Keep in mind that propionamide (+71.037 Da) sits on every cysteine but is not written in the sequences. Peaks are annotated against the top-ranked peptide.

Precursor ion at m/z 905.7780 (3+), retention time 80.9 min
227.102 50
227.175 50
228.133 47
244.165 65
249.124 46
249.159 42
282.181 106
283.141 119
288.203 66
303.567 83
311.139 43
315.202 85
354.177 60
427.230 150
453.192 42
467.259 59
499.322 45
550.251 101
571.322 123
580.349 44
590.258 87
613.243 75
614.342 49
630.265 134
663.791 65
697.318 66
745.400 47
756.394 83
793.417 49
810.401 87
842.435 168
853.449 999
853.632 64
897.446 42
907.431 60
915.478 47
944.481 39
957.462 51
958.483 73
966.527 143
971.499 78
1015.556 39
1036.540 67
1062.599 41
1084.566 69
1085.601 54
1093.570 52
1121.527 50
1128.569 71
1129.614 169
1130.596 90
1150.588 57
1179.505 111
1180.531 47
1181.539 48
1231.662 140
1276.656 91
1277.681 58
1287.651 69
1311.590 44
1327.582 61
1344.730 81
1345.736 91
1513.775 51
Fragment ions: 283.141 = PGQ internal | 288.203 = y2 | 427.230 = y8^2+ | 550.251 = PPPEE internal | 571.322 = y5 | 613.243 = b6-17 | 630.265 = b6 | 697.318 = PPPEEF internal | 756.394 = y7 | 853.449 = y8 | 966.527 = y9 | 1129.614 = y10 | 1179.505 = b11 | 1276.656 = y11
Proposed peptide: CLGNGNPPPEEFLFYLPGQPEGIR
Est. probability: 90%
Mods: only the fixed ones
Chemical formula: C124H183N31O36S
Theoretical neutral mass: 2714.3163 Da
Explained intensity: 44%
Bonds covered: 9 of 23
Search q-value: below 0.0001
Protein match: CD166 antigen (ALCAM, Q9BH13)
Location: 270-293
Organism: Bos taurus
Neutral mass: 2714.312 Da

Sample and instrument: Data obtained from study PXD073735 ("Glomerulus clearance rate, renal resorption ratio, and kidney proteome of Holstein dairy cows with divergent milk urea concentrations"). Species sampled: Bos taurus. The sample: strain: German Holstein; material: kidney cortex and medulla; medium: total mixed ration, 15% crude protein. Protein cleavage by trypsin. Instrument = Q Exactive HF.